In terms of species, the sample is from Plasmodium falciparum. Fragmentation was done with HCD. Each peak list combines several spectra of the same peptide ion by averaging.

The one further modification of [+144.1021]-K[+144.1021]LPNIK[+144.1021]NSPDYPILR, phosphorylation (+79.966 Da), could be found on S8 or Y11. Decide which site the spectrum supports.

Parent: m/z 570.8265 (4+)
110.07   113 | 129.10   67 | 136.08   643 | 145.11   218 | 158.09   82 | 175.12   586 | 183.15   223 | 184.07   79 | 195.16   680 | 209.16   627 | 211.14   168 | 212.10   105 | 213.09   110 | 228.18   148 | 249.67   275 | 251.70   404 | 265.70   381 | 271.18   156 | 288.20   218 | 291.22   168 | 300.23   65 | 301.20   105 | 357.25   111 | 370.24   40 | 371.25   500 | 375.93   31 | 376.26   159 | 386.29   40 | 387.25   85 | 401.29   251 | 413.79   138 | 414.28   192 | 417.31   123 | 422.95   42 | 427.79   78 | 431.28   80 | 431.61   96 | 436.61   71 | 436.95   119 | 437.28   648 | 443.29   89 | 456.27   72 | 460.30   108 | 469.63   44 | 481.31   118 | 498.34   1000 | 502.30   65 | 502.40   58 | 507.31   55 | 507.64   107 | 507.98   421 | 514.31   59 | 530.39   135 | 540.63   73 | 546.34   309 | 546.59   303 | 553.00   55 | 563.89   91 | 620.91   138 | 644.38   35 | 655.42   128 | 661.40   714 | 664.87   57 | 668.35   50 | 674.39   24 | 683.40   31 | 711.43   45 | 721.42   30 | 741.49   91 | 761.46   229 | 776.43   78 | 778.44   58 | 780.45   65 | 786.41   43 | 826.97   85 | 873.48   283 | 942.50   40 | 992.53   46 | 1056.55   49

The assignment to S8 agrees with y5 at 661.40, y6 at 776.43 and y7 at 873.48, while the assignment to Y11 does not. S8 is the modified position, so the peptide reads [+144.1021]-K[+144.1021]LPNIK[+144.1021]NS[+79.9663]PDYPILR.

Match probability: 99%
Ions assigned: 136.08 = immonium Y, 145.11 = cleaved tag, 158.09 = y1-NH3, 175.12 = y1, 183.15 = int LP-CO, 209.16 = b1++, 211.14 = int LP, 212.10 = int PN, 213.09 = int PD, 249.67 = y4++, 265.70 = b2++, 271.18 = y2-NH3, 288.20 = y2, 371.25 = b4++, 376.26 = b6+++, 386.29 = int IK[+144.1021], 387.25 = int K[+144.1021]N, 401.29 = y3, 414.28 = b7+++, 417.31 = b1, 427.79 = b5++, 481.31 = y4-NH3, 498.34 = y4, 502.40 = a2, 530.39 = b2, 540.63 = b10+++, 546.34 = parent-H3PO4++++, 546.59 = parent-H3PO4++++ M+1, 563.89 = b6++, 620.91 = b7++, 644.38 = y5-NH3, 655.42 = b8-H3PO4++, 661.40 = y5, 664.87 = y10-H3PO4++, 711.43 = int PNIK[+144.1021]N, 721.42 = y11-H3PO4++, 741.49 = b4, 761.46 = b10-H3PO4++, 776.43 = y6, 778.44 = y12-H3PO4++, 826.97 = y13-H3PO4++, 873.48 = y7, 942.50 = y8-H3PO4, 1056.55 = y9-H3PO4